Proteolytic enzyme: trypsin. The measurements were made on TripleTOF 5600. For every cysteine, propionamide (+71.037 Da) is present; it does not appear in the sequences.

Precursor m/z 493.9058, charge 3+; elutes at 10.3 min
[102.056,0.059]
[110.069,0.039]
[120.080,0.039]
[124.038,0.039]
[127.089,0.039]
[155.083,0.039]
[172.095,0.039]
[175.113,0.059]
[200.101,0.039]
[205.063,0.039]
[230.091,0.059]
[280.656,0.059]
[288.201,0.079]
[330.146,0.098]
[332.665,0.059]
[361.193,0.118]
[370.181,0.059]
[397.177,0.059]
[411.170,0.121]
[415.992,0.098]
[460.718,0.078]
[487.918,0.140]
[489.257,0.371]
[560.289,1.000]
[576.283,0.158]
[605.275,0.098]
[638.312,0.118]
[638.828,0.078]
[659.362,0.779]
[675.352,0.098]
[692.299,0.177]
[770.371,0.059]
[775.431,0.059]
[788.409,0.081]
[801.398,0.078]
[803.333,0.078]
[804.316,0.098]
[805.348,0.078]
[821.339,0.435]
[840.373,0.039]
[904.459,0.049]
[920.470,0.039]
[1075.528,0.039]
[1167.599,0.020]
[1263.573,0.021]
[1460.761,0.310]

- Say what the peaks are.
  y(4)	560.289
y(5)	659.362
b(8)	821.339
y(3)	489.257
b(7)	692.299
b(8)++	411.170
y(2)	361.193
y(11)++	638.312
b(6)	605.275
b(8)-NH3	804.316
y(6)	788.409
b(9)++	460.718
b(8)-H2O	803.333
immonium E	102.056
int. AQ	200.101
b(2)	205.063

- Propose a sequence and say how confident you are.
  GM(+15.99)SKANSEVAQWR
ID confidence: very strong

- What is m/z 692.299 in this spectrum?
  m/z 692.299 represents b(7), namely the first 7 residues (GMSKANS), charge 1+.

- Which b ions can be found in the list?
  b2, b6, b7, b8 and b9.

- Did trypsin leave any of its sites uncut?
  Number missed: 1, directly after K4.